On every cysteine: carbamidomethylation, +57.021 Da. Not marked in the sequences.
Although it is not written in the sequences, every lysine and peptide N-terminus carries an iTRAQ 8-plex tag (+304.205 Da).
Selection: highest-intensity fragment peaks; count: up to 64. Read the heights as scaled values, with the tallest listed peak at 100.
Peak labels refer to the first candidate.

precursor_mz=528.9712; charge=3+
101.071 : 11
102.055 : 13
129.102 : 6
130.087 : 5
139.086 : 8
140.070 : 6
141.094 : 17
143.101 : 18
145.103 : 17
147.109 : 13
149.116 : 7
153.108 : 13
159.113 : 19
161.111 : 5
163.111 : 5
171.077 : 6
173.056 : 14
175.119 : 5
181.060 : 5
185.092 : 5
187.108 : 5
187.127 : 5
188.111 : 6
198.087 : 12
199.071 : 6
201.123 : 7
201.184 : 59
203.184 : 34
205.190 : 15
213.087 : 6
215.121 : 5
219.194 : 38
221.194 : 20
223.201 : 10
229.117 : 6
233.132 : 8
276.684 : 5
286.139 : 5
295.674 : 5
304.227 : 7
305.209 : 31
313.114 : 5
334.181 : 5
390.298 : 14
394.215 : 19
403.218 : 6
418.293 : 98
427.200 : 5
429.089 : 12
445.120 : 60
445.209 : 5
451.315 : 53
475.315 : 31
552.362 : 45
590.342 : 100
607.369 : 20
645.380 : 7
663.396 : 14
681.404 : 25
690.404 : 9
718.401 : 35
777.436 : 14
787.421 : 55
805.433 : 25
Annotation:
451.315	y1 +K
552.362	y2 +T
276.684	y2²⁺
681.404	y3 +E
418.293	b1 +L
475.315	b2 +G
590.342	b3 +D
718.401	b4 +Q
805.433	b5 +S
663.396	y3-H2O
787.421	b5-H2O
390.298	a1
690.404	a4
777.436	a5
159.113	internal-SV-CO
173.056	internal-GD
187.108	internal-SV
201.123	internal-VE-CO
229.117	internal-VE
101.071	imm(Q)
102.055	imm(E)
305.209	whole tag
Proposed sequence: LGDQSVETK
Probability: 99%
PTMs: only the fixed ones
Theoretical neutral mass: 1583.8980 Da
Precursor error: -3.9 ppm
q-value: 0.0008
Protein match: m-AAA protease-interacting protein 1, mitochondrial (Maip1, Q6AY04)
Observed mass: 1583.892 Da
Order not fixed by the main ion series: none

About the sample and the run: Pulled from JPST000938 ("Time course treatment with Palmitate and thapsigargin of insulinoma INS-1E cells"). The sample analysed here came from Rattus rattus. Sample conditions: material: INS-1E insulinoma cells; strain: INS-1E. Proteolysis: trypsin. The fragmentation method was HCD, and the measurements were made on LTQ Orbitrap Velos.